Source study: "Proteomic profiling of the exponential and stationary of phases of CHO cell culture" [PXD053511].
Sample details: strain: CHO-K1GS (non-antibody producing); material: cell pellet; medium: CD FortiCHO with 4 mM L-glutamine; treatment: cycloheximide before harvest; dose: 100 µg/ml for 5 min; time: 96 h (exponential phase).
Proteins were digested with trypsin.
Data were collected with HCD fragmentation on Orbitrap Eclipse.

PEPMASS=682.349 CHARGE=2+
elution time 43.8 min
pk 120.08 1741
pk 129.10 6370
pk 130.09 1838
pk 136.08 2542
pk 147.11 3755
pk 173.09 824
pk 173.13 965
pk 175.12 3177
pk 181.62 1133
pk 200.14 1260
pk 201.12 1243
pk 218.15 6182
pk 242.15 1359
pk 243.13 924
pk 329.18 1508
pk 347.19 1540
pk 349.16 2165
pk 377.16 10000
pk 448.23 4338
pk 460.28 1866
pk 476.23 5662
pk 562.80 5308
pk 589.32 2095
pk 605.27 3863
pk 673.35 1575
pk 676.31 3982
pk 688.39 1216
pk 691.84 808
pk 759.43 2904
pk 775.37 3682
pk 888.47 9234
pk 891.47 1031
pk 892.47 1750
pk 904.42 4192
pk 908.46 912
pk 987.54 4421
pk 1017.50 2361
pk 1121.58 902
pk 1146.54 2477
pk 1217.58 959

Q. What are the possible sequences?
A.
  [Gln->pyro-Glu]-QQHVEAVELEAK - 99%

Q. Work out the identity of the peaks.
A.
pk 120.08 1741 ?
pk 129.10 6370 y1-H2O
pk 130.09 1838 y1-NH3
pk 136.08 2542 ?
pk 147.11 3755 y1
pk 173.09 824 ?
pk 173.13 965 ?
pk 175.12 3177 ?
pk 181.62 1133 ?
pk 200.14 1260 y2-H2O
pk 201.12 1243 y2-NH3
pk 218.15 6182 y2
pk 242.15 1359 ?
pk 243.13 924 internal EL
pk 329.18 1508 y3-H2O
pk 347.19 1540 y3
pk 349.16 2165 a3
pk 377.16 10000 b3
pk 448.23 4338 a4
pk 460.28 1866 y4
pk 476.23 5662 b4
pk 562.80 5308 y10^2
pk 589.32 2095 y5
pk 605.27 3863 b5
pk 673.35 1575 p-H2O^2
pk 676.31 3982 b6
pk 688.39 1216 y6
pk 691.84 808 ?
pk 759.43 2904 y7
pk 775.37 3682 b7
pk 888.47 9234 y8
pk 891.47 1031 ?
pk 892.47 1750 ?
pk 904.42 4192 b8
pk 908.46 912 ?
pk 987.54 4421 y9
pk 1017.50 2361 b9
pk 1121.58 902 ?
pk 1146.54 2477 b10
pk 1217.58 959 b11